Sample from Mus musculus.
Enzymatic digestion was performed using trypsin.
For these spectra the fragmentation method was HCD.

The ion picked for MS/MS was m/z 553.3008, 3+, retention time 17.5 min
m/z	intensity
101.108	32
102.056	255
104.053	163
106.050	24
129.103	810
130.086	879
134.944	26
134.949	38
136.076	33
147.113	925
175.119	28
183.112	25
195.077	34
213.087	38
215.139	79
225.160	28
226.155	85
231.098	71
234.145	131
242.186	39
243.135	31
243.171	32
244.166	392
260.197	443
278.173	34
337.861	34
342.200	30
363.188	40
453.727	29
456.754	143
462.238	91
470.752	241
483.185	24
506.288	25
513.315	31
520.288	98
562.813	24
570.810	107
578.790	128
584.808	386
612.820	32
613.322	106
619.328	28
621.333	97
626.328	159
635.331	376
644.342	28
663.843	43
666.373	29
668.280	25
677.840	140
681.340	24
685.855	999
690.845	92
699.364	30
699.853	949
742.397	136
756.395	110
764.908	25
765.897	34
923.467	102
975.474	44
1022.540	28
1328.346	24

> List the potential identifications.
IERRQQEVETELK
Estimated probability: 99%

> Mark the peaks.
101.108 is immonium K | 102.056 is immonium E | 129.103 is y1-H2O | 130.086 is y1-NH3 | 147.113 is y1 | 213.087 is internal ET-H2O | 215.139 is a2 | 231.098 is internal ET | 242.186 is y2-H2O | 243.135 is b2 | 243.171 is y2-NH3 | 260.197 is y2 | 278.173 is b4++ | 342.200 is b5++ | 462.238 is b7-NH3++ | 470.752 is b7++ | 520.288 is b8++ | 584.808 is b9++ | 619.328 is y5 | 621.333 is y10-H2O++ | 626.328 is b10-H2O++ | 635.331 is b10++ | 666.373 is b5-NH3 | 690.845 is b11-H2O++ | 699.853 is b11++ | 756.395 is b12++ | 923.467 is b7-NH3 | 1022.540 is b8-NH3